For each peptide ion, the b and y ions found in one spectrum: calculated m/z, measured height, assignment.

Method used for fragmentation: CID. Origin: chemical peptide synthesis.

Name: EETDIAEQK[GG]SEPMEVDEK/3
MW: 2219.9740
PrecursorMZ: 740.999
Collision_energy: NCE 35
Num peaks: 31
259.0925 2 b(2)
276.1554 5 y(2)
391.1823 5 y(3)
424.1969 32 y(7)(2+)
475.1671 1 b(4)
488.7182 2 y(8)(2+)
490.2508 5 y(4)
532.2343 2 y(9)(2+)
579.7673 1 b(9)(2+)
588.2512 5 b(5)
619.2933 6 y(5)
623.2833 3 b(10)(2+)
653.3032 16 y(10)(2+)
659.2883 3 b(6)
687.8046 4 b(11)(2+)
717.3325 15 y(11)(2+)
750.3339 4 y(6)
781.8538 20 y(12)(2+)
788.3309 4 b(7)
817.3723 94 y(13)(2+)
847.3866 100 y(7)
873.9144 13 y(14)(2+)
915.9067 3 b(15)(2+)
916.3894 3 b(8)
931.4279 12 y(15)(2+)
973.4202 4 b(16)(2+)
976.4292 9 y(8)
981.9517 26 y(16)(2+)
1046.4730 1 y(17)(2+)
1063.4612 13 y(9)
1374.6019 2 b(11)

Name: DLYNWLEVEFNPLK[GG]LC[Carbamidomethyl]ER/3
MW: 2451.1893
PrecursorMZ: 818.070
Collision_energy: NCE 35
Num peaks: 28
304.1616 2 y(2)
392.1816 4 b(3)
410.2107 2 y(5)(2+)
464.1922 11 y(3)
506.2245 5 b(4)
515.2791 29 y(7)(2+)
572.3006 13 y(8)(2+)
577.2762 22 y(4)
645.8348 13 y(9)(2+)
692.3038 20 b(5)
710.3561 26 y(10)(2+)
759.8903 18 y(11)(2+)
805.3879 5 b(6)
824.4116 6 y(12)(2+)
880.9536 45 y(13)(2+)
932.4982 2 y(6)
934.4305 4 b(7)
938.4674 3 b(14)(2+)
973.9933 24 y(14)(2+)
1029.5510 15 y(7)
1031.0148 37 y(15)(2+)
1033.4989 6 b(8)
1112.5464 100 y(16)(2+)
1143.5939 5 y(8)
1162.5415 3 b(9)
1290.6624 2 y(9)
1309.6100 2 b(10)
1423.6528 2 b(11)

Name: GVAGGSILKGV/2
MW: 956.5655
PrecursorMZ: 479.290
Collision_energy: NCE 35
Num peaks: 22
157.0972 18 b(2)
175.1077 35 y(2)
228.1343 16 b(3)
285.1557 10 b(4)
303.2027 68 y(3)
342.1772 12 b(5)
365.7265 1 y(8)(2+)
392.2398 43 b(9)(2+)
401.2451 88 y(9)(2+)
416.2867 41 y(4)
420.7505 21 b(10)(2+)
429.2092 13 b(6)
450.7793 4 y(10)(2+)
529.3708 18 y(5)
542.2933 21 b(7)
616.4028 17 y(6)
655.3774 51 b(8)
673.4243 22 y(7)
730.4457 45 y(8)
783.4723 100 b(9)
801.4828 75 y(9)
840.4938 40 b(10)

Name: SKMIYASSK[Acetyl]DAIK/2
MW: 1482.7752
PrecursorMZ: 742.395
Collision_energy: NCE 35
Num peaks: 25
216.1343 4 b(2)
347.1747 14 b(3)
347.6833 4 b(6)(2+)
431.2375 2 y(8)(2+)
460.2588 30 b(4)
569.3112 2 y(10)(2+)
577.2816 2 b(10)(2+)
612.8001 3 b(11)(2+)
616.3665 9 y(5)
623.3221 23 b(5)
634.8314 4 y(11)(2+)
669.3421 2 b(12)(2+)
694.3593 26 b(6)
698.8788 6 y(12)(2+)
703.3985 19 y(6)
781.3913 9 b(7)
790.4305 44 y(7)
861.4677 59 y(8)
868.4233 5 b(8)
1024.5310 100 y(9)
1038.5288 1 b(9)
1137.6150 37 y(10)
1224.5929 1 b(11)
1268.6555 38 y(11)
1337.6770 12 b(12)

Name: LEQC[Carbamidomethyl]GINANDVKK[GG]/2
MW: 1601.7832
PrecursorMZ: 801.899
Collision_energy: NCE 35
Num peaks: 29
243.1339 3 b(2)
261.1557 22 y(1)
371.1925 10 b(3)
389.2507 40 y(2)
394.7167 1 y(6)(2+)
488.3191 48 y(3)
508.2802 2 y(8)(2+)
531.2231 9 b(4)
536.7909 1 y(9)(2+)
588.2446 6 b(5)
603.3461 21 y(4)
616.8062 4 y(10)(2+)
671.8246 94 b(12)(2+)
680.8355 39 y(11)(2+)
701.3287 29 b(6)
717.3890 38 y(5)
745.3568 50 y(12)(2+)
788.4261 31 y(6)
815.3716 5 b(7)
886.4088 17 b(8)
902.4690 100 y(7)
1000.4517 7 b(9)
1015.5531 11 y(8)
1072.5746 36 y(9)
1115.4786 31 b(10)
1214.5470 21 b(11)
1232.6052 27 y(10)
1342.6420 17 b(12)
1360.6638 3 y(11)

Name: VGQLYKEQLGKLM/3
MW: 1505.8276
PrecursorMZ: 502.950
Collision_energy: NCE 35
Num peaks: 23
150.0583 1 y(1)
157.0972 4 b(2)
263.1424 4 y(2)
281.1751 4 y(5)(2+)
285.1557 22 b(3)
345.2044 3 y(6)(2+)
391.2374 1 y(3)
398.2398 14 b(4)
409.7257 5 y(7)(2+)
448.2588 31 y(4)
473.7731 41 y(8)(2+)
530.2953 12 b(9)(2+)
555.3048 88 y(9)(2+)
558.8060 2 b(10)(2+)
561.3429 25 y(5)
611.8469 89 y(10)(2+)
622.8535 4 b(11)(2+)
675.8762 44 y(11)(2+)
679.3956 18 b(12)(2+)
689.3981 4 b(6)
704.3868 100 y(12)(2+)
818.4407 5 b(7)
946.4993 3 b(8)

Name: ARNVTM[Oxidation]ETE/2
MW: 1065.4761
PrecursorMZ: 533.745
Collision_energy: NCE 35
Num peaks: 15
228.1455 2 b(2)
249.1081 12 y(2)
342.1884 3 b(3)
378.1507 8 y(3)
409.6949 5 b(7)(2+)
441.2568 15 b(4)
460.2187 72 b(8)(2+)
498.2267 3 y(8)(2+)
525.1861 100 y(4)
542.3045 13 b(5)
626.2338 12 y(5)
689.3399 21 b(6)
818.3825 30 b(7)
839.3452 6 y(7)
919.4302 45 b(8)

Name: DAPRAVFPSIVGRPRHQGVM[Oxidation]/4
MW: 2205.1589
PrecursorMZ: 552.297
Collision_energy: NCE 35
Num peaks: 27
187.0713 2 b(2)
305.6690 3 b(6)(2+)
379.2032 14 b(7)(2+)
422.5680 2 y(11)(3+)
427.7296 5 b(8)(2+)
471.2456 3 b(9)(2+)
483.9296 100 y(13)(3+)
511.2623 2 b(5)
527.2722 10 y(9)(2+)
527.7877 6 b(10)(2+)
532.9525 10 y(14)(3+)
576.8064 17 y(10)(2+)
577.3218 14 b(11)(2+)
586.3288 3 b(16)(3+)
587.2606 1 y(5)
610.3307 16 b(6)
629.0150 2 b(17)(3+)
633.3484 10 y(11)(2+)
648.0221 1 b(18)(3+)
674.0389 15 y(18)(3+)
676.8644 22 y(12)(2+)
681.0449 19 b(19)(3+)
683.8831 1 b(13)(2+)
725.3908 66 y(13)(2+)
757.3992 38 b(7)
798.9250 6 y(14)(2+)
941.4839 2 b(9)

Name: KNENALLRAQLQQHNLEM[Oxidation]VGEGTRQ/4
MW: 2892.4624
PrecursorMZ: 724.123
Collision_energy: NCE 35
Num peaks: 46
372.1878 2 b(3)
461.2467 11 y(4)
548.9691 5 b(14)(3+)
569.8200 2 b(10)(2+)
586.9835 41 b(15)(3+)
590.2892 7 y(5)
625.2957 25 y(11)(2+)
626.3621 3 b(11)(2+)
647.3107 37 y(6)
652.3182 3 y(17)(3+)
667.6923 40 b(17)(3+)
670.3519 2 b(6)
690.3913 5 b(12)(2+)
693.8251 5 y(12)(2+)
704.3519 21 y(18)(3+)
716.7042 2 b(18)(3+)
742.0466 2 y(19)(3+)
746.3792 18 y(7)
749.7269 17 b(19)(3+)
754.4206 3 b(13)(2+)
757.8544 1 y(13)(2+)
768.7341 7 b(20)(3+)
779.7413 1 y(20)(3+)
783.4359 1 b(7)
803.4203 3 y(21)(3+)
811.7483 16 b(21)(3+)
821.8837 2 y(14)(2+)
822.9501 17 b(14)(2+)
830.7554 3 b(22)(3+)
841.4346 3 y(22)(3+)
864.4380 4 b(23)(3+)
878.4258 4 y(15)(2+)
879.9716 9 b(15)(2+)
884.4488 15 y(23)(3+)
893.4146 12 y(8)
916.4717 12 b(24)(3+)
922.4631 100 y(24)(3+)
936.5135 11 b(16)(2+)
977.9736 1 y(17)(2+)
1001.0349 8 b(17)(2+)
1010.5742 7 b(9)
1022.4572 12 y(9)
1074.5526 4 b(18)(2+)
1135.5413 5 y(10)
1249.5841 2 y(11)
1251.7168 1 b(11)

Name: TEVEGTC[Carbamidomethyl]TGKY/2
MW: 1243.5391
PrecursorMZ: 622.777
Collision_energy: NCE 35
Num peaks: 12
182.0812 2 y(1)
231.0975 2 b(2)
393.6762 1 y(7)(2+)
459.2086 3 b(4)
468.2453 10 y(4)
507.7317 2 y(9)(2+)
532.2399 100 b(10)(2+)
786.3451 3 y(7)
915.3876 3 y(8)
935.3775 3 b(9)
1014.4561 3 y(9)
1063.4724 9 b(10)

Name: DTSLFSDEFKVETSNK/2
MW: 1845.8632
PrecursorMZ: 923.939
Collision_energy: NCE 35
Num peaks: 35
261.1557 1 y(2)
304.1139 2 b(3)
348.1878 7 y(3)
417.1980 6 b(4)
449.2354 25 y(4)
564.2664 8 b(5)
578.2780 30 y(5)
598.7933 2 y(10)(2+)
642.3093 11 y(11)(2+)
651.2985 5 b(6)
677.3464 35 y(6)
715.8436 39 y(12)(2+)
750.3486 2 b(13)(2+)
766.3254 4 b(7)
772.3856 16 y(13)(2+)
793.8647 5 b(14)(2+)
805.4414 25 y(7)
815.9016 45 y(14)(2+)
850.8861 2 b(15)(2+)
866.4254 100 y(15)(2+)
895.3680 8 b(8)
952.5098 29 y(8)
1042.4364 11 b(9)
1081.5524 34 y(9)
1170.5314 5 b(10)
1196.5793 30 y(10)
1269.5997 31 b(11)
1283.6113 85 y(11)
1398.6423 28 b(12)
1430.6798 49 y(12)
1499.6901 7 b(13)
1543.7639 4 y(13)
1586.7220 3 b(14)
1630.7959 2 y(14)
1700.7650 5 b(15)

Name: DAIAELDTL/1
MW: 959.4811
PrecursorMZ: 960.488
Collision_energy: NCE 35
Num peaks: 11
300.1554 1 b(3)
371.1925 2 b(4)
461.2606 1 y(4)
500.2351 9 b(5)
590.3032 6 y(5)
613.3192 31 b(6)
661.3403 10 y(6)
728.3461 28 b(7)
774.4244 4 y(7)
829.3938 100 b(8)
845.4615 3 y(8)

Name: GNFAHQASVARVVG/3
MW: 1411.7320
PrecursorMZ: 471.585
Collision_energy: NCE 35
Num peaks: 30
172.0717 7 b(2)
175.1077 3 y(2)
251.1608 3 y(5)(2+)
274.1761 5 y(3)
300.6950 12 y(6)(2+)
319.1401 12 b(3)
328.1510 1 b(6)(2+)
344.2110 11 y(7)(2+)
363.6695 9 b(7)(2+)
379.7296 3 y(8)(2+)
390.1772 14 b(4)
407.1855 76 b(8)(2+)
430.2773 14 y(4)
443.7589 9 y(9)(2+)
456.7198 57 b(9)(2+)
492.2383 8 b(10)(2+)
501.3144 68 y(5)
512.2883 9 y(10)(2+)
527.2361 3 b(5)
547.8069 45 y(11)(2+)
570.2889 8 b(11)(2+)
600.3828 30 y(6)
619.8231 100 b(12)(2+)
621.3411 71 y(12)(2+)
655.2947 3 b(6)
669.3573 34 b(13)(2+)
687.4148 16 y(7)
726.3318 7 b(7)
758.4519 1 y(8)
813.3638 7 b(8)